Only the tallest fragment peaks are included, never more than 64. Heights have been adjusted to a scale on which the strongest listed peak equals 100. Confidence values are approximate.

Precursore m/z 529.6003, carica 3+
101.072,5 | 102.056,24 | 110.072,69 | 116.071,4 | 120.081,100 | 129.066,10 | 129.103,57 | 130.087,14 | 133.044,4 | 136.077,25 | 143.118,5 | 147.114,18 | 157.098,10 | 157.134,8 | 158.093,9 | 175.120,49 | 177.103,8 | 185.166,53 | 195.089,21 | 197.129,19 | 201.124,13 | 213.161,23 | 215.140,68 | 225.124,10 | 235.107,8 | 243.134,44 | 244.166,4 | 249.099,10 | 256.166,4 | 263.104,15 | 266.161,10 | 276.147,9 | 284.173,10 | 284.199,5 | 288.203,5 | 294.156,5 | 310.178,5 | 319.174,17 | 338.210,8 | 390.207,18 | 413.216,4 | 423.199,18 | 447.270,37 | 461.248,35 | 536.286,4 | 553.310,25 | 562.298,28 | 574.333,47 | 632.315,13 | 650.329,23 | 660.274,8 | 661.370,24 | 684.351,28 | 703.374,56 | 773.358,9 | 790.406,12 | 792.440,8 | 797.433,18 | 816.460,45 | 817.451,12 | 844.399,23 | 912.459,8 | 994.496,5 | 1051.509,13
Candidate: HGVEIGGFEVDKSGR
Match confidence: 99%
Other possibilities: -
Modifications: none
Elemental formula: C68H107N21O23
Error: -3.6 ppm
Backbone bonds with an ion: 12 of 14
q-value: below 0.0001
From protein: Protein arg-6, mitochondrial (arg-6, P54898)
Protein's organism: Neurospora crassa
Precursor neutral mass: 1585.779 Da
Residues the ladder does not order: H1-G2, S13-G14
Labelled peaks: {"120.08": "imm(F)", "110.07": "imm(H)", "175.12": "y1+", "447.27": "y4+", "562.30": "y5+", "102.06": "imm(E)", "661.37": "y6+", "650.33": "b7+", "195.09": "b2+", "423.20": "b4+", "319.17": "y3+", "632.32": "b7-H2O+", "790.41": "y7+", "266.16": "a3+", "276.15": "b3-H2O+", "158.09": "y1-NH3+", "994.50": "y9+", "294.16": "b3+", "536.29": "b5+"}

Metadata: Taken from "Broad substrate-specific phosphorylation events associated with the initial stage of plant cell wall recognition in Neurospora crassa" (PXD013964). The sample comes from Neurospora crassa. Digestion protease: trypsin. MS used: Q Exactive.